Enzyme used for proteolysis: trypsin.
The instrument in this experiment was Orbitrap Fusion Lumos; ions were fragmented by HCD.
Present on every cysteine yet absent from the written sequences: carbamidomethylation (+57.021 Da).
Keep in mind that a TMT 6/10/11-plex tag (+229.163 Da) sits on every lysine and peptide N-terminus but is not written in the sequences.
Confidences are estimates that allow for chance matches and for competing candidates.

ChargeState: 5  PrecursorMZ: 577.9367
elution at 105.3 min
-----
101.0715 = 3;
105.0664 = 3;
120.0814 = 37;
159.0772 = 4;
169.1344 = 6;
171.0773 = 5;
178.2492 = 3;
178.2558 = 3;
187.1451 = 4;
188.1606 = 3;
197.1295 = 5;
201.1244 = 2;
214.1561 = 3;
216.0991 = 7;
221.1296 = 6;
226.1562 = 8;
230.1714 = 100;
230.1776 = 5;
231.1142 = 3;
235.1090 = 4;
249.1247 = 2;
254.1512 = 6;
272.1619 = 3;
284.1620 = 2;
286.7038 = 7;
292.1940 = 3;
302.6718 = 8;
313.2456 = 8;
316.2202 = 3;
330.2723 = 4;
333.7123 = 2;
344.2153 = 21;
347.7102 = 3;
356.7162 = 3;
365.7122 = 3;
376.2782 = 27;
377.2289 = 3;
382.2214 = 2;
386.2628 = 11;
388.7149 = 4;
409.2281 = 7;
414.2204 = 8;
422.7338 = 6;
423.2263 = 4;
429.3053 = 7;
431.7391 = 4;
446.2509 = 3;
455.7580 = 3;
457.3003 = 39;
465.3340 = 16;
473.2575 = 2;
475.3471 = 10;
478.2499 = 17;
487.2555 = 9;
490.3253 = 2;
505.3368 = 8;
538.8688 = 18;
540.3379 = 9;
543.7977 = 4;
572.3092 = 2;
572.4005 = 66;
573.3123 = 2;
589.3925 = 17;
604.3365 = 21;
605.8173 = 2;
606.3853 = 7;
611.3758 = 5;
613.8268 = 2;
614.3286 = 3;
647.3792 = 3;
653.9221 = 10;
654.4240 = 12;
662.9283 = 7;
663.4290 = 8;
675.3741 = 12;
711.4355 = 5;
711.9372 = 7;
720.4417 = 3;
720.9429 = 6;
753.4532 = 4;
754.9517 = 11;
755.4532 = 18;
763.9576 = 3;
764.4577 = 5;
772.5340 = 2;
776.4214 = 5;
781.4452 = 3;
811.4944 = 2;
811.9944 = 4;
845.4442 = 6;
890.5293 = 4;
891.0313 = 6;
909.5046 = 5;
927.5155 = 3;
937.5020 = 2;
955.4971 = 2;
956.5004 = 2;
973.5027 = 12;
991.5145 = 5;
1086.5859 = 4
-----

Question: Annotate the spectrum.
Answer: 376.2782 (y(1) +K), 475.3471 (y(2) +V), 572.4005 (y(3) +P), 286.7038 (y(3)++), 465.3340 (y(4)++ +K), 538.8688 (y(5)++ +F), 589.3925 (y(6)++ +T), 662.9283 (y(7)++ +F), 720.4417 (y(8)++ +D), 763.9576 (y(9)++ +S), 344.2153 (b(1) +N), 457.3003 (b(2) +L), 653.9221 (y(7)-H2O++), 711.4355 (y(8)-H2O++), 754.9517 (y(9)-H2O++), 811.4944 (y(10)-H2O++), 811.9944 (y(10)-NH3++), 890.5293 (y(12)-H2O++), 316.2202 (a(1)), 429.3053 (a(2)), 159.0772 (GT internal), 169.1344 (PV-CO internal), 197.1295 (PV internal), 201.1244 (LS internal), 216.0991 (SQ internal), 221.1296 (FT-CO internal), 231.1142 (FT-H2O internal), 249.1247 (FT internal), 254.1512 (IGT-H2O internal), 272.1619 (IGT internal), 505.3368 (FK internal), 606.3853 (TFK internal), 753.4532 (FTFK internal), 101.0715 (immonium Q), 120.0814 (immonium F), 230.1714 (cleaved tag), 654.4240 (y(7)-H2O++ isotope), 663.4290 (y(7)++ isotope), 711.9372 (y(8)-H2O++ isotope), 755.4532 (y(9)-H2O++ isotope), 764.4577 (y(9)++ isotope), 891.0313 (y(12)-H2O++ isotope)

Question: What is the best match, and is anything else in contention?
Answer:
1. NLMATSQIGTLSDFTFKPVK (prob. 99%)

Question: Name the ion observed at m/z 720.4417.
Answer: m/z: 720.4417 | Ion: y(8)++ | Description: the last 8 residues (DFTFKPVK), charge 2+

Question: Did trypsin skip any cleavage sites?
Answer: No missed cleavages.

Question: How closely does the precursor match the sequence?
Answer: Taking 577.9341 as the calculated m/z, the error equals +4.5 ppm.

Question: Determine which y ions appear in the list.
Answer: y1, y2, y3, y4, y5, y6, y7, y8 and y9.